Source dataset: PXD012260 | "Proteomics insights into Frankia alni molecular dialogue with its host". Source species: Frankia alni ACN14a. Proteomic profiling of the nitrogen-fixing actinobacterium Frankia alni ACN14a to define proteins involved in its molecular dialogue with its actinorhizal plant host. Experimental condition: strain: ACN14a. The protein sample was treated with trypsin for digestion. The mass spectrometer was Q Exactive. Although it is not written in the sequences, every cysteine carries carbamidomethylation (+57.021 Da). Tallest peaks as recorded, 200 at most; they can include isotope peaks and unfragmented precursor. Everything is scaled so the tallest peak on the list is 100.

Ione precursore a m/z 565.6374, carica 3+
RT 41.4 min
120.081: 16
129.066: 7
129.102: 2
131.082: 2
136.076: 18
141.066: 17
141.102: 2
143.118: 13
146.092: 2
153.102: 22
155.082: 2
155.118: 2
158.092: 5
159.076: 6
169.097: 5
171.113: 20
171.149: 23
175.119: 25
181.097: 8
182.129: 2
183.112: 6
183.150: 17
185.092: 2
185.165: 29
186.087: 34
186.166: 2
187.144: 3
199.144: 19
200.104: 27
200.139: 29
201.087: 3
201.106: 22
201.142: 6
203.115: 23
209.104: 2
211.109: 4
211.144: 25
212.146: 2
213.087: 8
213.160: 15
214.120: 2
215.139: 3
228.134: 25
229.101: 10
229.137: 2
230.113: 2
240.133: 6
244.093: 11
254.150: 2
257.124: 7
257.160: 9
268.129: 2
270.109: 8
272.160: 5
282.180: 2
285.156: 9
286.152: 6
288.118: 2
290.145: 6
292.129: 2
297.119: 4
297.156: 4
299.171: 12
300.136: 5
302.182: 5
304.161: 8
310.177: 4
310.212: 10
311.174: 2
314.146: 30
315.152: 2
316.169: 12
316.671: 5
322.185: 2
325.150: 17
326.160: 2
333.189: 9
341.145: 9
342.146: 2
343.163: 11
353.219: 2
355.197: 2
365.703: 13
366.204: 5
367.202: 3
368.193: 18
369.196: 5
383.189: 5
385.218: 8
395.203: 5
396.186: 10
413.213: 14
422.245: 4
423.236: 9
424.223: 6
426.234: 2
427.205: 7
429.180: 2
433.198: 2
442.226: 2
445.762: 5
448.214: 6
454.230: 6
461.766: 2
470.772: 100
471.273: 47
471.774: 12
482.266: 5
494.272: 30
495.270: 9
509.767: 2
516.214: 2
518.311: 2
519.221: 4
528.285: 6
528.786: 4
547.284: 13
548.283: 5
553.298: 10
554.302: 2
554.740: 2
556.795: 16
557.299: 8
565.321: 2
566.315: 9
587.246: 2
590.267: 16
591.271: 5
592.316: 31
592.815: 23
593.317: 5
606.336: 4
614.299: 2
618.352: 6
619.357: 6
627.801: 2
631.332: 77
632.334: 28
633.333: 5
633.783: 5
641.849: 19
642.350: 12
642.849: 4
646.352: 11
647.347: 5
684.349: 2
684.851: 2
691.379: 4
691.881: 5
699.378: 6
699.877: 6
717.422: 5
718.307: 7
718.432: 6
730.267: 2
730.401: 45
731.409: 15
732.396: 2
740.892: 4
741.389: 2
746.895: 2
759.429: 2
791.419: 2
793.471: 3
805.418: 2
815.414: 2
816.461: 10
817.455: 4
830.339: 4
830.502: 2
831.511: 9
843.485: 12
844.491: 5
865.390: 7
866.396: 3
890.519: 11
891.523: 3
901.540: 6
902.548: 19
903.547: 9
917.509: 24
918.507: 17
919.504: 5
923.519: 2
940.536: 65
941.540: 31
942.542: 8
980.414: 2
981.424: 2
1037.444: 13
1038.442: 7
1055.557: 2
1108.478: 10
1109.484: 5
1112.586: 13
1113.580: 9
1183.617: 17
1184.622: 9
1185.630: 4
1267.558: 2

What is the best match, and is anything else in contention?
GGAQVVAGDPLVHATFR, 99%

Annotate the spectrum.
ion	m/z
y8++	470.772
y5	631.332
y8	940.536
y8++ isotope	471.273
y6	730.401
b3	186.087
y11++	592.316
y8 isotope	941.540
b4	314.146
y4	494.272
internal-QV-CO	200.139
y5 isotope	632.334
internal-AQ	200.104
internal-QV	228.134
internal-PL	211.144
y1	175.119
y3-H2O++	203.115
internal-VV-CO	171.149
y11++ isotope	592.815
internal-VA	171.113
y12++	641.849
internal-VV	199.144
internal-PL-CO	183.150
y11	1183.617
imm F	120.081
y10++	556.795
y6 isotope	731.409
b5	413.213
internal-VA-CO	143.118
y6++	365.703
y10	1112.586
internal-AQV	299.171
y7	843.485
y8++ 2nd isotope	471.774
y12++ isotope	642.350
y5++	316.169
internal-AGD	244.093
internal-VAGD	343.163
internal-PLV	310.212
b5-NH3	396.186
y3	423.236
y11 isotope	1184.622
internal-AGDP	341.145
y10 isotope	1113.580
a5	385.218
y10++ isotope	557.299
y8 2nd isotope	942.542
internal-GDP	270.109
internal-DP	213.087
internal-GAQ	257.124
internal-GA	129.066
internal-PLVHAT	619.357
internal-QV-CO isotope	201.142
a4	286.152
y9++	528.285
y7 isotope	844.491
y6++ isotope	366.204
y11++ 2nd isotope	593.317
a3	158.092
b5-H2O	395.203
y13++ isotope	691.881
y5 2nd isotope	633.333
y5++ isotope	316.671
y13++	691.379
y9++ isotope	528.786
y12++ 2nd isotope	642.849
y7++	422.245
y11 2nd isotope	1185.630
b4-NH3	297.119
internal-DP-CO	185.092
internal-PLVHA	518.311
y14-NH3++	746.895
y5-NH3	614.299
y8-H2O++	461.766
y2	322.185
y9	1055.557
internal-QV isotope	229.137
internal-PL isotope	212.146
b4 isotope	315.152
internal-HA	209.104
internal-AGDP isotope	342.146
Probable co-eluting peptide: LVTGLVVDTGR (2+, m/z 565.33): b2 213.160, y3 333.189, y4 448.214, y5 547.284, y6 646.352, y8 816.461, y9 917.509